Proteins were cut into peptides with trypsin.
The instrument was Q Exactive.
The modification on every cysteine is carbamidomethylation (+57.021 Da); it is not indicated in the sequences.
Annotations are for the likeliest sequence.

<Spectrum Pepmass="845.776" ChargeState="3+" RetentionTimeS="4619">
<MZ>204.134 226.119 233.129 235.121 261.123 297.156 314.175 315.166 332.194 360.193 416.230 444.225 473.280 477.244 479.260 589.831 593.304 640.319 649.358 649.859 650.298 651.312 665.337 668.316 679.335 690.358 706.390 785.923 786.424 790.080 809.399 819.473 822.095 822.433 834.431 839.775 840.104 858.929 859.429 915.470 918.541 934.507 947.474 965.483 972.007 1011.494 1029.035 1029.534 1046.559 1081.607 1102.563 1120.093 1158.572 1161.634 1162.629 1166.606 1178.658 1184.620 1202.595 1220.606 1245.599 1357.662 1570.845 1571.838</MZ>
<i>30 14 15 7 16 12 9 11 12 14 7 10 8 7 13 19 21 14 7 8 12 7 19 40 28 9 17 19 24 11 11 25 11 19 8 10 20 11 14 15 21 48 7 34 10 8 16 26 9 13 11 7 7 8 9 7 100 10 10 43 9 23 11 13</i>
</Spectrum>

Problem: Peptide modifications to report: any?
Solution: None to report.

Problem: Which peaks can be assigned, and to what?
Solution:
204.134: y2
332.194: y3
479.260: y4
593.304: y5
706.390: y6
819.473: y7
918.541: y8
1081.607: y9
1178.658: y10
589.831: y10++
1570.845: y14
785.923: y14++
934.507: y17++
1046.559: y19++
1120.093: y20++
822.095: y23+++
226.119: b3
297.156: b4
444.225: b5
668.316: b7
965.483: b10
1220.606: b13
1357.662: b14
679.335: b14++
809.399: b16++
858.929: b17++
915.470: b18++
972.007: b19++
1029.035: b20++
1102.563: b21++
1166.606: b22++
315.166: y3-NH3
1161.634: y10-NH3
650.298: b7-H2O
947.474: b10-H2O
1202.595: b13-H2O
416.230: a5
640.319: a7
839.775: parent-H2O+++
840.104: parent-NH3+++
233.129: int. PY-CO
235.121: int. HP
261.123: int. PY
360.193: int. PYV
473.280: int. PYVL
786.424: y14++ iso1
822.433: y23+++ iso1
859.429: b17++ iso1
1029.534: b20++ iso1
1162.629: y10-NH3 iso1
1571.838: y14 iso1

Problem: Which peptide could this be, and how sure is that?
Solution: APGAFSHPTVPSAHPYVLLNFQGK
Reliability: 0.98